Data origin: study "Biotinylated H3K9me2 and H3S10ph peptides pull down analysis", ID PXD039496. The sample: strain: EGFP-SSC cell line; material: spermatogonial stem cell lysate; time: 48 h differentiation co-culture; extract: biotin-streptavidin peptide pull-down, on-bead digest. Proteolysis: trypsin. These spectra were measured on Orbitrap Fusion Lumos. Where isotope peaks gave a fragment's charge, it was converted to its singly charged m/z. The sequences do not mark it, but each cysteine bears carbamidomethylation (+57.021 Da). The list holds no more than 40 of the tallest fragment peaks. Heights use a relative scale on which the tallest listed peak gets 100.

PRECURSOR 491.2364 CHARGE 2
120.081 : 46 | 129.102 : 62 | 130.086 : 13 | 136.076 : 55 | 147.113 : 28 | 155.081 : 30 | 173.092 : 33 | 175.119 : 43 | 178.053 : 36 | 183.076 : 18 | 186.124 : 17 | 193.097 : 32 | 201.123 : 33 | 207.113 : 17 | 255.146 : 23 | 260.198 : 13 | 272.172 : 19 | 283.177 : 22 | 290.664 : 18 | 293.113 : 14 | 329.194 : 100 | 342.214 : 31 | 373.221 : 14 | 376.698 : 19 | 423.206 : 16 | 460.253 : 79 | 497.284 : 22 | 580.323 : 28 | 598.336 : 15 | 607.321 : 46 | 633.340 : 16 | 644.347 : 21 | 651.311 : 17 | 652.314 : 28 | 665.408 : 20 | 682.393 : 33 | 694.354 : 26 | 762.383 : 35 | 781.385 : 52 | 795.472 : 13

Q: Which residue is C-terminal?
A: Arginine, i.e. R.

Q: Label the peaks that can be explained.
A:
y1: 175.119
y2: 272.172
y3: 373.221
y4: 460.253
y5: 607.321
y6: 694.354
y7: 781.385
y2-NH3: 255.146
b2-H2O: 183.076
a2: 173.092
imm. F: 120.081

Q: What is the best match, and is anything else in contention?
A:
1. EASSFSTPR: confident

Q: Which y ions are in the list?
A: y1, y2, y3, y4, y5, y6 and y7.

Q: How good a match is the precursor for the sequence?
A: The calculated m/z comes out at 491.2354, for an error of +2.0 ppm.

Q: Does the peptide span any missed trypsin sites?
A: It has none.